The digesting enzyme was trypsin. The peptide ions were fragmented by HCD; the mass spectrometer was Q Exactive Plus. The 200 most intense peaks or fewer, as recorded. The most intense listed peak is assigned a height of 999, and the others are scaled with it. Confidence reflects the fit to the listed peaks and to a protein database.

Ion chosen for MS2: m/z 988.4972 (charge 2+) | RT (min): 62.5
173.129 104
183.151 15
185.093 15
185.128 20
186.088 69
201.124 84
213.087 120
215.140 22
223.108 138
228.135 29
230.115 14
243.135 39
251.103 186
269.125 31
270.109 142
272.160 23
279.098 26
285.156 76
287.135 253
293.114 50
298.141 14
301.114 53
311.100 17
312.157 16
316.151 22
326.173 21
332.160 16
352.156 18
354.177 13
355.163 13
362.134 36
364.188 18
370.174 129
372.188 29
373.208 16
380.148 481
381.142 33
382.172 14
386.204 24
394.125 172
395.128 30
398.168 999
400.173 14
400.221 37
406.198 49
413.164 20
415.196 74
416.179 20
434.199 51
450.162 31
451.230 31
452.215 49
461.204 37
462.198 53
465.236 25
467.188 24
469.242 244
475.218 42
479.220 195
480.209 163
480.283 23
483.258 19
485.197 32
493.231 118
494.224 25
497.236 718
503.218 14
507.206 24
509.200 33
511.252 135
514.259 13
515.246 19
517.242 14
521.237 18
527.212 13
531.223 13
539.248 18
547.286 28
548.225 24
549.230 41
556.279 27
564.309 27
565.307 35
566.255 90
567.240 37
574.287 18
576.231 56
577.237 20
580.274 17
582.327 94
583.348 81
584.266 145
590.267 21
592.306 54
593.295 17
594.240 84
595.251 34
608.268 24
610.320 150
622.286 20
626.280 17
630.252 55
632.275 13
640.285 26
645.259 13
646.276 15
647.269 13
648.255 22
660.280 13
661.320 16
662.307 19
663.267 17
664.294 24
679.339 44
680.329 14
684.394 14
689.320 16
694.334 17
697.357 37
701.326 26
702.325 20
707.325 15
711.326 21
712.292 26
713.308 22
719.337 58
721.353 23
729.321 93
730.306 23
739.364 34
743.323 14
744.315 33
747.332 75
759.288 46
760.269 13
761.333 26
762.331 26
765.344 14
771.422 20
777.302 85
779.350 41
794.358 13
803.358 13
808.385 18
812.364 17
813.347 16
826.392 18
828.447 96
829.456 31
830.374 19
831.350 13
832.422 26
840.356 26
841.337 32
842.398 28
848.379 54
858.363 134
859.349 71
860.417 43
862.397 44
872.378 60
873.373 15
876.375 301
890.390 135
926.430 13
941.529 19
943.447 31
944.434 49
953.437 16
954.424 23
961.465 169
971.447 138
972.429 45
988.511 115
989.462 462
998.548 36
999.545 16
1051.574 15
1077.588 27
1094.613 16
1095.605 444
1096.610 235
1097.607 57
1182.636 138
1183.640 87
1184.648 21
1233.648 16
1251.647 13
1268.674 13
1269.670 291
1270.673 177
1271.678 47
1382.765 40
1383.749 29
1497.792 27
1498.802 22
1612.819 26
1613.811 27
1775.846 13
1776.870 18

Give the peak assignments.
185.128 -> y(1), 272.160 -> y(2), 373.208 -> y(3), 583.348 -> y(5), 684.394 -> y(6), 771.422 -> y(7), 828.447 -> y(8), 941.529 -> y(9), 998.548 -> y(10), 1095.605 -> y(11), 1182.636 -> y(12), 1269.670 -> y(13), 1382.765 -> y(14), 1497.792 -> y(15), 1612.819 -> y(16), 1775.846 -> y(17), 201.124 -> b(2), 364.188 -> b(3), 479.220 -> b(4), 594.240 -> b(5), 707.325 -> b(6), 794.358 -> b(7), 1077.588 -> y(11)-H2O, 1251.647 -> y(13)-H2O, 461.204 -> b(4)-H2O, 576.231 -> b(5)-H2O, 689.320 -> b(6)-H2O, 173.129 -> a(2), 577.237 -> b(5)-H2O 13C, 829.456 -> y(8) 13C, 999.545 -> y(10) 13C, 1096.610 -> y(11) 13C, 1097.607 -> y(11) 13C2, 1183.640 -> y(12) 13C, 1184.648 -> y(12) 13C2, 1270.673 -> y(13) 13C, 1271.678 -> y(13) 13C2, 1498.802 -> y(15) 13C, 1613.811 -> y(16) 13C

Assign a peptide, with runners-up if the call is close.
1. SIYDDISSPGLGSTPLTSR(+10), probability 0.99

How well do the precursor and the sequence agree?
Computed m/z 988.4960, giving +1.3 ppm error.

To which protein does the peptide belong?
Nucleoporin NUP35 (NUP35, Q8NFH5), residues 93 to 111.

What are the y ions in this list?
y1, y2, y3, y5, y6, y7, y8, y9, y10, y11, y12, y13, y14, y15, y16 and y17.

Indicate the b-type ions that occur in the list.
b2, b3, b4, b5, b6 and b7.